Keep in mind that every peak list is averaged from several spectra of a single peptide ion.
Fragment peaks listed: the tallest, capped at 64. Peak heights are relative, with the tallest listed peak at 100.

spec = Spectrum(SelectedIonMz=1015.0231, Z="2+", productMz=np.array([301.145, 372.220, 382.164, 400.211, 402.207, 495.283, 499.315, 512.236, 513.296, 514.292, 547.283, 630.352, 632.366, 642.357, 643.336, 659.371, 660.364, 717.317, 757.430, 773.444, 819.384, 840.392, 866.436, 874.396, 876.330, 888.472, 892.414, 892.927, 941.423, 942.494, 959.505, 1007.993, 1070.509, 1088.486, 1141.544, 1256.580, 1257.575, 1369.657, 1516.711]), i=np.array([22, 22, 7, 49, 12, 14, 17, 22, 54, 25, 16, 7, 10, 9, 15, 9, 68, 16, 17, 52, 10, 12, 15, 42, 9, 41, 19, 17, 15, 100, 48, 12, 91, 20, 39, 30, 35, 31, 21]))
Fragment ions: b3 301.145; a4 372.220; b4 400.211; b5-H2O 495.283; y4 512.236; b5 513.296; b5 iso1 514.292; a6 632.366; b6-H2O 642.357; b6-NH3 643.336; b6 660.364; b7 773.444; y8 874.396; b8 888.472; b9-NH3 942.494; b9 959.505; y10 1070.509; y11 1141.544; y12 1256.580; y12 iso1 1257.575; y13 1369.657; y14 1516.711
Match: VSNVIFLDAPVGTGFSYSR
Confidence: firm, 99%
Competing matches: none found
Modified residues: none
Elemental formula: C93H141N23O28
Residues the ladder does not order: V1-N3, P10-V11, G12-F15, S16-R19

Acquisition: Sample: Zea mays. Frag. method: CID.